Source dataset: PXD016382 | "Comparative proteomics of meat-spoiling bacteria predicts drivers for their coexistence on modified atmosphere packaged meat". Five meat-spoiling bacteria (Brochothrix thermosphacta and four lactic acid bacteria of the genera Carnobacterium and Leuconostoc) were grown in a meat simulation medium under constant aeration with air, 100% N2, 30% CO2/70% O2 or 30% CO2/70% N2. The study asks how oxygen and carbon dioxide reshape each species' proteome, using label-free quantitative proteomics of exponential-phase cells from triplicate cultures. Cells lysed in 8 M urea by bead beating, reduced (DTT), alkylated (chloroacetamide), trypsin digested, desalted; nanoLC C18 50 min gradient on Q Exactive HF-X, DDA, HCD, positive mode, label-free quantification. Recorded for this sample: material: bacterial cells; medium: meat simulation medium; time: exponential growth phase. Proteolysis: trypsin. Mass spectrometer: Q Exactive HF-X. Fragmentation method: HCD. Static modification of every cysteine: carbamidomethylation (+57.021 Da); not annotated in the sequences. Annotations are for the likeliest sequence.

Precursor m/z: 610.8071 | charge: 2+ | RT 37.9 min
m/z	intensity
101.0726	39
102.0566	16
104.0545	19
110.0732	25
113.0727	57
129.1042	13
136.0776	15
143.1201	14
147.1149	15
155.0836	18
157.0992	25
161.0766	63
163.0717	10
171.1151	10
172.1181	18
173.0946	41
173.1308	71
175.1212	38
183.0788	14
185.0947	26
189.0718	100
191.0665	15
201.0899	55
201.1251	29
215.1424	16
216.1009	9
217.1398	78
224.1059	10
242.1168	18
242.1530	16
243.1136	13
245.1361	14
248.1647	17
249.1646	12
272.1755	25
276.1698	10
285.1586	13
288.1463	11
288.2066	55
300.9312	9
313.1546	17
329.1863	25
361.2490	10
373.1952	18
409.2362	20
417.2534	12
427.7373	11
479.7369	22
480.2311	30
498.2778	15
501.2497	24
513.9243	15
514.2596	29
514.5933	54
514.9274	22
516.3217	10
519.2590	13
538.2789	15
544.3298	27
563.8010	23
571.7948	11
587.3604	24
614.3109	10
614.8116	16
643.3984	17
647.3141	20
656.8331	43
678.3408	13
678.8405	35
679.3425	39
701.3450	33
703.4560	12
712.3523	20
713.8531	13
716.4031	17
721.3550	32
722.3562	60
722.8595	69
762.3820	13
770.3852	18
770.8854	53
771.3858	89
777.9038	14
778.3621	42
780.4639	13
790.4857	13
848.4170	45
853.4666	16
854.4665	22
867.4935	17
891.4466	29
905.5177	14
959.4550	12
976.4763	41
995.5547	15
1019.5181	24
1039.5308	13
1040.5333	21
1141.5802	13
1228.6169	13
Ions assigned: y1 175.1212, y2 272.1755, y3 409.2362, y4 538.2789, y5 701.3450, y6 848.4170, y7 976.4763, b2 245.1361, b3 373.1952, y7-17 959.4550, y7-18(2+) 479.7369, y7-17(2+) 480.2311, a2 217.1398, immonium Q 101.0726, immonium E 102.0566, immonium M 104.0545, immonium H 110.0732, immonium Y 136.0776
Plausible peptides:
#1 MIQFYEHPR, confident, 99%
Formula: C56H81N15O14S | Calculated monoisotopic mass: 1219.5808 Da | Intensity explained: 20% | Backbone bonds with an ion: 7 of 8 | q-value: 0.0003 | Observed mass: 1219.600 Da
Probable second peptide in the scan: GMVPSGASTGEHEAVELR (3+, m/z 609.64): b2 189.0718, y2 288.2066, y3 417.2534, y4 516.3217, y5 587.3604, y6 716.4031, y7 853.4666, y9 1039.5308